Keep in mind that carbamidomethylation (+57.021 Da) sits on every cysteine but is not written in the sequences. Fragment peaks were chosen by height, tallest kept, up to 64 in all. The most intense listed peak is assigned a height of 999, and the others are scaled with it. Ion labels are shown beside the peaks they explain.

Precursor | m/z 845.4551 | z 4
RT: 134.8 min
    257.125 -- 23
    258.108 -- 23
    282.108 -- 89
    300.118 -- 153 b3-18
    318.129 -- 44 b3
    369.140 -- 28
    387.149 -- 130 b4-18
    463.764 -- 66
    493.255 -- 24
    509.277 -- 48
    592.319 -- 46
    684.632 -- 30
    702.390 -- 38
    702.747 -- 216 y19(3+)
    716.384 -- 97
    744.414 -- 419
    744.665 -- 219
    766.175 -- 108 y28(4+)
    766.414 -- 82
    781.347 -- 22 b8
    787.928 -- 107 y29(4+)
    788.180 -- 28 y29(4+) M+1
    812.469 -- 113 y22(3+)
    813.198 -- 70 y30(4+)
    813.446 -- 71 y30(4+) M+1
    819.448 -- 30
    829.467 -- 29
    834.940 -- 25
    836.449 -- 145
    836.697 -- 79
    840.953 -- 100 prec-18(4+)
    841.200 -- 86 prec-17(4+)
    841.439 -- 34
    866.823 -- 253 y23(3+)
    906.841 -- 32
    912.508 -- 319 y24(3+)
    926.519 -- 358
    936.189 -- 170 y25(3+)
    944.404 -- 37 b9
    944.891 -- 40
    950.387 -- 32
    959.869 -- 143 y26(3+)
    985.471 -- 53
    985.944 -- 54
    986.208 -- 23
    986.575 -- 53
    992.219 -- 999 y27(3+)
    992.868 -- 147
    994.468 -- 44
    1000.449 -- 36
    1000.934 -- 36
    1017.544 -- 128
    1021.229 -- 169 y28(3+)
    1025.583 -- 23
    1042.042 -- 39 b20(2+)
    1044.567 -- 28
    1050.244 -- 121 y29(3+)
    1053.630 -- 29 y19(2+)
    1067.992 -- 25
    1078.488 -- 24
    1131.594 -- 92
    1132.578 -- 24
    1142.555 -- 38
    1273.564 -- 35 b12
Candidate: (+42.01)-STSSPAAHYTIDTLRGVGLLPMQLALSRQPR [fairly high, 90%]
PTMs: acetylation on the N-terminus | Formula: C147H244N44O45S | Mass error: +1.0 ppm | Explained intensity: 55% | Bonds covered: 11 of 30 | Organism: Trypanosoma cruzi | Residues the ladder does not order: T10-D12, T13-L20, P21-R31

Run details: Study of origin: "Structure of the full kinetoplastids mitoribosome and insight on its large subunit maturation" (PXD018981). Species in the dataset: Leishmania tarentolae and Trypanosoma cruzi cruzi. Proteins were digested with trypsin. Data were collected on Q Exactive.